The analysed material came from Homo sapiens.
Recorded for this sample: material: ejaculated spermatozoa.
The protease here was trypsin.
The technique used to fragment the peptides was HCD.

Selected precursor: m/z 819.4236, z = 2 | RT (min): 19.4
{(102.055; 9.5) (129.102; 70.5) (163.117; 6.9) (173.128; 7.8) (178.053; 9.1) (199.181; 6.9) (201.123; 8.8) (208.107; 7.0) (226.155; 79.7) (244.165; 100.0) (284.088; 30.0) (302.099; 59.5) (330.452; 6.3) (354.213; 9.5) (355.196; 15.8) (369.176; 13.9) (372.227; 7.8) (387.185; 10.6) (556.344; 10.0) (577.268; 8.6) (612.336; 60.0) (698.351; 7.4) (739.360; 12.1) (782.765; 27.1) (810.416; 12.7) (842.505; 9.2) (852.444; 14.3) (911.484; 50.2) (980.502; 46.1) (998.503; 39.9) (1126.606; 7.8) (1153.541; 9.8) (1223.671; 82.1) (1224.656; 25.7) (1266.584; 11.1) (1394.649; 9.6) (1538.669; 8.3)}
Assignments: 244.165 [y2 +PK] | 372.227 [y3 +Q] | 556.344 [y5 +AI] | 911.484 [y8 +PEE] | 998.503 [y9 +S] | 1126.606 [y10 +K] | 1223.671 [y11 +P] | 612.336 [y11^2+] | 302.099 [b3 +EGD] | 1153.541 [b11] | 577.268 [b11^2+] | 129.102 [y1-H2O] | 226.155 [y2-H2O] | 354.213 [y3-H2O] | 355.196 [y3-NH3] | 980.502 [y9-H2O] | 284.088 [b3-H2O] | 102.055 [a1] | 810.416 [precursor-H2O^2+]
Best hit: EGDIPKSPEEAIQPK (confidence 99%)
Modified residues: none
Chemical formula: C71H116N18O26
Precursor mass error: +1.1 ppm
From protein: Thioredoxin domain-containing protein 2 (TXNDC2, Q86VQ3)
Location: 311-325
Neutral mass: 1636.833 Da